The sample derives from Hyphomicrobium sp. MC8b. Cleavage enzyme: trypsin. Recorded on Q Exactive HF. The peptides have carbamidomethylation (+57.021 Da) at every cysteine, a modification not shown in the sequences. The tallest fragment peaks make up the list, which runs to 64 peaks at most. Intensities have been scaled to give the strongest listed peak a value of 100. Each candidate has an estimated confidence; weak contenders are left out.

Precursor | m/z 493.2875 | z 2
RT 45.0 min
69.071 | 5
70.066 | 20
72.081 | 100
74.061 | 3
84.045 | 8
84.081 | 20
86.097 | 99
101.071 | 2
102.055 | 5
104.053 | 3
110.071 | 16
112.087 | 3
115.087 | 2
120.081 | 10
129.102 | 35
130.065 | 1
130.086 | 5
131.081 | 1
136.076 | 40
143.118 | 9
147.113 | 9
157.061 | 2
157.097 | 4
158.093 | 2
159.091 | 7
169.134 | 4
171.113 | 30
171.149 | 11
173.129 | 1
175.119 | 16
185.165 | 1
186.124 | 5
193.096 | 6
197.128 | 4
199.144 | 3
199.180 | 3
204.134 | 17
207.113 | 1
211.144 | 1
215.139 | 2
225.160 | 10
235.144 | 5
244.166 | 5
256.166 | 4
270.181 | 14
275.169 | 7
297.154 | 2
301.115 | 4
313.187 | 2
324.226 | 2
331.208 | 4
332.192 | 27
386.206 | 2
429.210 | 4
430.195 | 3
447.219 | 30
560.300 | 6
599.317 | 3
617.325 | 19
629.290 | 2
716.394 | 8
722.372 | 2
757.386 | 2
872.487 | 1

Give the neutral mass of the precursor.
Applying (m/z − 1.00728) × 2 yields 984.560 Da.

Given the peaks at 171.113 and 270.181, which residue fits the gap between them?
They sit 99.068 apart, and that matches valine (V) (residue mass 99.068).

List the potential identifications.
IGVVGLN[+0.9840]GAGK
Confidence: confident

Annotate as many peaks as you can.
| m/z | ion |
|---|---|
| 147.113 | y1 |
| 204.134 | y2 |
| 275.169 | y3 |
| 332.192 | y4 |
| 447.219 | y5 |
| 560.300 | y6 |
| 617.325 | y7 |
| 716.394 | y8 |
| 872.487 | y10 |
| 171.113 | b2 |
| 270.181 | b3 |
| 129.102 | y1-H2O |
| 130.086 | y1-NH3 |
| 186.124 | y2-H2O |
| 430.195 | y5-NH3 |
| 143.118 | a2 |
| 157.097 | internal GV |
| 171.149 | internal VV-CO |
| 199.144 | internal VV |
| 256.166 | internal GVV |
| 301.115 | internal N[+0.9840]GAG |
| 313.187 | internal GVVG |
| 72.081 | imm(V) |
| 84.081 | imm(K-NH3) |
| 86.097 | imm(L/I) |

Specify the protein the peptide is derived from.
Energy-dependent translational throttle protein EttA (ettA, N0B6I2, Hyphomicrobium denitrificans), residues 37 to 47.